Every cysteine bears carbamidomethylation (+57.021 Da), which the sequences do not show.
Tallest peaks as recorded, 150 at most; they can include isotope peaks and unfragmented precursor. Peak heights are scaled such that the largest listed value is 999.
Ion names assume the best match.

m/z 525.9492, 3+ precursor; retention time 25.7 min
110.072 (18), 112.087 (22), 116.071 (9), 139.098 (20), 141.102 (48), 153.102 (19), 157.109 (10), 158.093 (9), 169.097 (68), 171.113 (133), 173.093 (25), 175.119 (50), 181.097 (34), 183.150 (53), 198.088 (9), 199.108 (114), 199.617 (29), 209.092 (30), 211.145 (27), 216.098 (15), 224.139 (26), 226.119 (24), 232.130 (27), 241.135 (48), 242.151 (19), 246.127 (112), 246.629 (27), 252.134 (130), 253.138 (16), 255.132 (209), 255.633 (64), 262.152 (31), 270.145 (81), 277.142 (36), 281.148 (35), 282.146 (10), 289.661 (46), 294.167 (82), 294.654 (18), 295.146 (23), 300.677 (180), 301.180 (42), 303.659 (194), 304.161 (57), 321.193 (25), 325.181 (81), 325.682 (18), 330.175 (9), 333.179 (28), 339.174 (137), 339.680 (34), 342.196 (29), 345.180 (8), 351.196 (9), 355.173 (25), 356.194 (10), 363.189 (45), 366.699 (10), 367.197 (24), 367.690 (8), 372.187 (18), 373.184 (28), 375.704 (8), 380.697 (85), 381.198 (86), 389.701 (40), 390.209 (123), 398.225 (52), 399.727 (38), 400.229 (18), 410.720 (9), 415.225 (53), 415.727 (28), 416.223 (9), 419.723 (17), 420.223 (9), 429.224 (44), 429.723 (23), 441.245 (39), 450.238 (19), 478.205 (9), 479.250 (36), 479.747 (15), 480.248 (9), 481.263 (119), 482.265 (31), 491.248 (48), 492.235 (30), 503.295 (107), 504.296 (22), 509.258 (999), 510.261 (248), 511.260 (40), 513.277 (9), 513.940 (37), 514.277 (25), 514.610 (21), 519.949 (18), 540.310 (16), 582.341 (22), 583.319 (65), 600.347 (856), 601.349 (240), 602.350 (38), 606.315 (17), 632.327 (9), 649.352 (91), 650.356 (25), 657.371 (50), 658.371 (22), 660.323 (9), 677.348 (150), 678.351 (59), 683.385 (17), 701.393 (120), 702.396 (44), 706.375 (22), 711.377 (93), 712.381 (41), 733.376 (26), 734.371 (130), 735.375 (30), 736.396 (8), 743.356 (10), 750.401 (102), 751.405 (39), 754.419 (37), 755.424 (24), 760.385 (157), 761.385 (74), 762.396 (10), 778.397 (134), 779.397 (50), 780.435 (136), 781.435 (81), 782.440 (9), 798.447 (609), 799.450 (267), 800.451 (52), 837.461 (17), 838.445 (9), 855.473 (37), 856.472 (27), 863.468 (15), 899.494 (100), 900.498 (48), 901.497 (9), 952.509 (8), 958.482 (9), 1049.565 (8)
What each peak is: 175.119 (y1 +R) | 262.152 (y2 +S) | 390.209 (y3 +Q) | 503.295 (y4 +L) | 600.347 (y5 +P) | 300.677 (y5^2) | 701.393 (y6 +T) | 798.447 (y7 +P) | 399.727 (y7^2) | 899.494 (y8 +T) | 294.167 (b2 +RH) | 381.198 (b3 +S) | 509.258 (b4 +Q) | 255.132 (b4^2) | 606.315 (b5 +P) | 303.659 (b5^2) | 677.348 (b6 +A) | 339.174 (b6^2) | 778.397 (b7 +T) | 389.701 (b7^2) | 157.109 (y1-H2O) | 158.093 (y1-NH3) | 373.184 (y3-NH3) | 582.341 (y5-H2O) | 583.319 (y5-NH3) | 683.385 (y6-H2O) | 342.196 (y6-H2O^2) | 780.435 (y7-H2O) | 441.245 (y8-H2O^2) | 1049.565 (y10-H2O) | 277.142 (b2-NH3) | 363.189 (b3-H2O) | 491.248 (b4-H2O) | 492.235 (b4-NH3) | 246.127 (b4-H2O^2) | 294.654 (b5-H2O^2) | 295.146 (b5-NH3^2) | 660.323 (b6-NH3) | 330.175 (b6-H2O^2) | 760.385 (b7-H2O) | 380.697 (b7-H2O^2) | 429.224 (b8-H2O^2) | 958.482 (b9-H2O) | 481.263 (a4) | 649.352 (a6) | 750.401 (a7) | 519.949 (prec-H2O^3) | 141.102 (internal-PA-CO) | 169.097 (internal-PA) | 171.113 (internal-TP-CO) | 173.093 (internal-AT) | 181.097 (internal-TP-H2O) | 183.150 (internal-PL-CO) | 198.088 (internal-SQ-H2O) | 199.108 (internal-TP) | 211.145 (internal-PL) | 216.098 (internal-SQ) | 226.119 (internal-QP) | 242.151 (internal-LQ) | 252.134 (internal-PAT-H2O) | 270.145 (internal-PAT) | 367.197 (internal-PATP) | 110.072 (immonium H) | 112.087 (immonium R-NH3) | 246.629 (b4-H2O^2 13C) | 253.138 (internal-PAT-H2O 13C) | 255.633 (b4^2 13C) | 301.180 (y5^2 13C) | 304.161 (b5^2 13C) | 400.229 (y7^2 13C) | 429.723 (b8-H2O^2 13C) | 482.265 (a4 13C) | 504.296 (y4 13C) | 510.261 (b4 13C) | 511.260 (b4 13C2) | 601.349 (y5 13C) | 602.350 (y5 13C2) | 650.356 (a6 13C) | 678.351 (b6 13C) | 702.396 (y6 13C) | 751.405 (a7 13C) | 761.385 (b7-H2O 13C) | 779.397 (b7 13C) | 781.435 (y7-H2O 13C) | 782.440 (y7-H2O 13C2) | 799.450 (y7 13C) | 800.451 (y7 13C2) | 900.498 (y8 13C) | 901.497 (y8 13C2)
ID: RHSQPATPTPLQSR
How sure: 99%
Competing matches: none in contention
Modified residues: none; Chemical formula: C66H110N24O21; Monoisotopic mass: 1574.8277 Da; Source protein: PDZ and LIM domain protein 7 (PDLIM7, Q9NR12); Location: 245-258; Residues the ladder does not order: R1-H2

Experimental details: The sample was obtained from Homo sapiens. For these spectra the fragmentation method was HCD.